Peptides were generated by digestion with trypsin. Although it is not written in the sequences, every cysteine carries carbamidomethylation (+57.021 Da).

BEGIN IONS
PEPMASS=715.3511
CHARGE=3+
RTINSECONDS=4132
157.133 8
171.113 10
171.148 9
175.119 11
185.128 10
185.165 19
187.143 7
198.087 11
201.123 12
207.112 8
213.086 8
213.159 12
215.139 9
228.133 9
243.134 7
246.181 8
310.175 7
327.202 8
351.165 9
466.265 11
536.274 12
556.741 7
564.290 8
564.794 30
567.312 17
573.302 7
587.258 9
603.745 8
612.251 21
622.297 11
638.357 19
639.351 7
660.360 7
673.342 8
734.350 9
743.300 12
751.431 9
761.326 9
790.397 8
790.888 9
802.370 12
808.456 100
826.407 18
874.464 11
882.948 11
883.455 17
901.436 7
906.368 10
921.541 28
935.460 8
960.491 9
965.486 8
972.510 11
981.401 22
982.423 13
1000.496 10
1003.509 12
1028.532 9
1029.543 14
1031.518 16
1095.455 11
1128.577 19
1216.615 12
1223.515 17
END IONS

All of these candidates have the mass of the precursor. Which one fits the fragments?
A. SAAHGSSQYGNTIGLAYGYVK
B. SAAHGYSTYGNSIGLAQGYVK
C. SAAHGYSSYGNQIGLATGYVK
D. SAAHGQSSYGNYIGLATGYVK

C, SAAHGYSSYGNQIGLATGYVK.

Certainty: firm, 99%
Ion assignments: 808.46 is y8, 921.54 is y9, 981.40 is b10, 612.25 is b12++, 638.36 is y6, 1223.52 is b12, 567.31 is y5, 743.30 is b8-H2O, 1095.46 is b11, 466.27 is y4, 906.37 is b9-H2O, 587.26 is b6, 751.43 is y7, 761.33 is b8, 246.18 is y2, 603.75 is b12-NH3++